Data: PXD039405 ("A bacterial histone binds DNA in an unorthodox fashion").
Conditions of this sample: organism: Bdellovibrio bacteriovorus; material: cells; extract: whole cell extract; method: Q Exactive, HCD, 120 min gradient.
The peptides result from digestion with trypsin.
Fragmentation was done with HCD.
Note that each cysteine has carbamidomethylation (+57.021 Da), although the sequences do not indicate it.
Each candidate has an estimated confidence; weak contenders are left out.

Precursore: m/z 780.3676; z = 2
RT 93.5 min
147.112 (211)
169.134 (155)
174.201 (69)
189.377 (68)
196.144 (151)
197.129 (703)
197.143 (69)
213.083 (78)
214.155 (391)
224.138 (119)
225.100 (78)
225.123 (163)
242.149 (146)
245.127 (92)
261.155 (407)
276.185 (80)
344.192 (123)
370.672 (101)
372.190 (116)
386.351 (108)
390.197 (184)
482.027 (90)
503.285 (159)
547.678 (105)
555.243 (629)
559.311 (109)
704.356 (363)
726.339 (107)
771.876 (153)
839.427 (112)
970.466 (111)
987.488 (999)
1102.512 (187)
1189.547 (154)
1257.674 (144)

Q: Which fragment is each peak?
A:
* 987.488 = y8
* 555.243 = b5-H2O
* 261.155 = y2
* 214.155 = a2
* 704.356 = y6
* 147.112 = y1
* 1102.512 = y9
* 390.197 = y3
* 225.123 = b2-NH3
* 503.285 = y4
* 1189.547 = y10
* 242.149 = b2
* 224.138 = b2-H2O
* 372.190 = y3-H2O
* 970.466 = y8-NH3

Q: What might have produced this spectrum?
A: QLESDPWSNIENK - firm